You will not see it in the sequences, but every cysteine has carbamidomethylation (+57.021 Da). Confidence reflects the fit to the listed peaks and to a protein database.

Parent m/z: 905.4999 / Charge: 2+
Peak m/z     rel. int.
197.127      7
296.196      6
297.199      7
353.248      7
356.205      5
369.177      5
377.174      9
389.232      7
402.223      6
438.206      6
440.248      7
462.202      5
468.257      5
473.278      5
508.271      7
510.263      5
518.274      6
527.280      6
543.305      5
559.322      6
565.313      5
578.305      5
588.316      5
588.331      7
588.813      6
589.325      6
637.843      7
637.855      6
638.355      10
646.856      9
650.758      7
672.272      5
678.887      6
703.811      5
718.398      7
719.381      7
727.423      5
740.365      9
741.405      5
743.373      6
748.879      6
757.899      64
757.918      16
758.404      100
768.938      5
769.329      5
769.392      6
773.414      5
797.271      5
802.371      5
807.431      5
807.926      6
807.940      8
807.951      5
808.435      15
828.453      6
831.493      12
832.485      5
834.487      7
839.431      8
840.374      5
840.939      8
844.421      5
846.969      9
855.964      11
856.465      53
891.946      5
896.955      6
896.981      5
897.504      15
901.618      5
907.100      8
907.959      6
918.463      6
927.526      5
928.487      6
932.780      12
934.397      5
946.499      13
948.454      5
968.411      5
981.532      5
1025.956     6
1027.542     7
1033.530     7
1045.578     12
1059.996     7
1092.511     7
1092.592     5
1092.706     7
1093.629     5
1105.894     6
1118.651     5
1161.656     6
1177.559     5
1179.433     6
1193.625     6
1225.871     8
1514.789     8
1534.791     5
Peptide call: VPVPDGSLVDLTVELEK
Match confidence: very strong
Formula: C81H136N18O28
Precursor error: +4.5 ppm
Protein: glyceraldehyde-3-phosphate dehydrogenase (NAD(P)(+)) (phosphorylating) (NEF87_004364, A0ABY6HZS9)
Fragment assignments: 389.232 (y3+), 518.274 (y4+), 718.398 (y6+), 831.493 (y7+), 946.499 (y8+), 1045.578 (y9+), 1514.789 (y14+), 757.899 (y14++), 807.431 (y15++), 855.964 (y16++), 197.127 (b2+), 296.196 (b3+), 508.271 (b5+), 1092.592 (b11+), 1193.625 (b12+), 928.487 (y8-H2O+), 846.969 (y16-H2O++), 896.981 (parent-NH3++), 369.177 (internal VPDG), 758.404 (y14++ 13C), 807.926 (y15++ 13C)

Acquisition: The sample was sourced from Candidatus Lokiarchaeum ossiferum. Sample details: material: formaldehyde-crosslinked cell lysate; treatment: IgG beads (control); extract: immunoprecipitation, on-bead digest. The enzyme used for digestion was trypsin. Tandem mass spectra were obtained on timsTOF HT.